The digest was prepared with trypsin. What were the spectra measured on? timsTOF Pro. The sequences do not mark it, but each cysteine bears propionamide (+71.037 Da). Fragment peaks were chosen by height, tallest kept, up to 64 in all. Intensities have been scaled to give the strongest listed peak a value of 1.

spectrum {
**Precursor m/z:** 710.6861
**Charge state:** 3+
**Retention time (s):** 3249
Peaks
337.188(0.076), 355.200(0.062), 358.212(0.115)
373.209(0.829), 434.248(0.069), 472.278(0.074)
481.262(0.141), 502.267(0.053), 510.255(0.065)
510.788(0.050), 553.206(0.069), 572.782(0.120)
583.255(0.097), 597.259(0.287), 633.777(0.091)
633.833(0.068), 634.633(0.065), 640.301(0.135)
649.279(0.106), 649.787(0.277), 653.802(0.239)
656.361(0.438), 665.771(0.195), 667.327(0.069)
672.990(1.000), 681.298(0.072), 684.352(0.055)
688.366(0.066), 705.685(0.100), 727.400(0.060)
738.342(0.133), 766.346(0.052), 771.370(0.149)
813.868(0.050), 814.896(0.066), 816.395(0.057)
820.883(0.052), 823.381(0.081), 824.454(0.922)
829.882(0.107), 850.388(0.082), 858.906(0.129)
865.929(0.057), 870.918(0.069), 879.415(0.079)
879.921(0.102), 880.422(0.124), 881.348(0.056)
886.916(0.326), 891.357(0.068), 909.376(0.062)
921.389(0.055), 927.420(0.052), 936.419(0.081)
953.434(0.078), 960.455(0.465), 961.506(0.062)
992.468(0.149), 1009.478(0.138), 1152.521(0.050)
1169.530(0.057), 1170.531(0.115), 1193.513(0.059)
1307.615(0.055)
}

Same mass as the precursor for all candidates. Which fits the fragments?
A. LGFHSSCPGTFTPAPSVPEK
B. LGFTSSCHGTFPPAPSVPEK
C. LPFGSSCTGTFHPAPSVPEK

C.

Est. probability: 0.99
Assigned peaks: 373.209 y3, 472.278 y4, 656.361 y6, 727.400 y7, 824.454 y8, 961.506 y9, 481.262 y9^2, 633.833 y12^2, 684.352 y13^2, 771.370 y14^2, 814.896 y15^2, 886.916 y17^2, 960.455 y18^2, 672.990 y19^3, 358.212 b3, 502.267 b5, 1169.530 b11, 653.802 b12^2, 829.882 b16^2, 879.415 b17^2, 992.468 b19^2, 355.200 y3-18, 820.883 b16-18^2, 510.255 internal PSVPE, 879.921 b17^2 isotope, 880.422 b17^2 2nd isotope